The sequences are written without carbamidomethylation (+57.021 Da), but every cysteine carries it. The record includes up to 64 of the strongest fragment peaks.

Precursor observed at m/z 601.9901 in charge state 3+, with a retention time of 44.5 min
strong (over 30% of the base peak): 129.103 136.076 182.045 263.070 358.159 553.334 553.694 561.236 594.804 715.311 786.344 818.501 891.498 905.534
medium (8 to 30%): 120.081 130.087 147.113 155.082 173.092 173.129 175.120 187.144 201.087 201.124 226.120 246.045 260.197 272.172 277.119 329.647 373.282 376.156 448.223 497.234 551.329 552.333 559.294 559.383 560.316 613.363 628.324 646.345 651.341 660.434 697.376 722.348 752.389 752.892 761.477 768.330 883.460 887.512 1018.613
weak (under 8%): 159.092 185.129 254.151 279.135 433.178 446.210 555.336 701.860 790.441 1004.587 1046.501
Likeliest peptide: DM[Oxidation]IGQPGALSGTTSVLIK [0.99]
PTMs: oxidation on M2
Monoisotopic mass: 1802.9448 Da
Intensity explained: 55%
Backbone bonds with an ion: 14 of 17
Protein match: Cadherin-19 (CDH19, Q9H159)
Location: 228-245
Organism: Homo sapiens
Order taken from the database: D1-M2, P6-G7, S14-V15
Fragment matches:
147.11  y1
260.20  y2
373.28  y3
187.14  y3++
559.38  y5
660.43  y6
761.48  y7
818.50  y8
905.53  y9
1018.61  y10
263.07  b2
376.16  b3
433.18  b4
561.24  b5
715.31  b7
786.34  b8
129.10  y1-H2O
130.09  y1-NH3
613.36  y13-H2O++
497.23  b5-CH4SO
722.35  b8-CH4SO
768.33  b8-H2O
155.08  int PG
173.13  int LS-CO
185.13  int AL
201.12  int LS
226.12  int QP
446.21  int M[Oxidation]IGQ

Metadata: The sample is from Homo sapiens. Enzyme: trypsin. Fragmentation = HCD.